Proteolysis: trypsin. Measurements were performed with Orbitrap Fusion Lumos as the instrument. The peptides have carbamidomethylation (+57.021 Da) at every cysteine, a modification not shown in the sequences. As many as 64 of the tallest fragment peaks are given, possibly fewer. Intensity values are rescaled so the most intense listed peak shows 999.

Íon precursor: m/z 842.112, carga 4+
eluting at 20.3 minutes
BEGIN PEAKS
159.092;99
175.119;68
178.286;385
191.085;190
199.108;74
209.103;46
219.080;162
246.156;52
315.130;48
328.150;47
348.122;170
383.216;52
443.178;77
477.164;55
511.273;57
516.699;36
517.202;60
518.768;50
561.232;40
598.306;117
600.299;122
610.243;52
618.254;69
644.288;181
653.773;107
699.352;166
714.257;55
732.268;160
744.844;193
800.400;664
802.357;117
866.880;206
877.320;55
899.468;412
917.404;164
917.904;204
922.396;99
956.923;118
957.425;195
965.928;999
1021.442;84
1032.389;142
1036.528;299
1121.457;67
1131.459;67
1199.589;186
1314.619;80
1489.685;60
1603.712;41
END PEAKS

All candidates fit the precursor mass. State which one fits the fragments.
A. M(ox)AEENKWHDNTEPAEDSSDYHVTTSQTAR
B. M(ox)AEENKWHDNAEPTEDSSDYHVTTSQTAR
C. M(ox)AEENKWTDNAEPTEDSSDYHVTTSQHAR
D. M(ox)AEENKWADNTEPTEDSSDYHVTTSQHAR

Answer: C, M(ox)AEENKWTDNAEPTEDSSDYHVTTSQHAR. A count of matched b and y ions gives 5 for A, 5 for B, 27 for C and 24 for D.

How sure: high
Assigned peaks: 159.092 is Imm-W | 175.119 is y1 | 191.085 is a2 | 199.108 is int(PT) | 209.103 is int(HA) | 219.080 is b2 | 246.156 is y2 | 315.130 is int(NAE) | 328.150 is int(EPT) | 348.122 is b3 | 383.216 is y3 | 443.178 is int(PTED) | 477.164 is b4 | 511.273 is y4 | 517.202 is int(WTDN) | 518.768 is y9^2 | 561.232 is b9^2 | 598.306 is y5 | 600.299 is y10^2 | 618.254 is b10^2 | 644.288 is y17^3 | 653.773 is b11^2 | 699.352 is y6 | 744.844 is y13^2 | 800.400 is y7 | 802.357 is y14^2 | 866.880 is y15^2 | 899.468 is y8 | 917.404 is y16^2 | 917.904 is y16^2+i | 956.923 is y17-H2O^2 | 957.425 is y17-NH3^2 | 965.928 is y17^2 | 1021.442 is y18-H2O^2 | 1036.528 is y9 | 1121.457 is b9 | 1199.589 is y10 | 1314.619 is y11 | 1603.712 is y14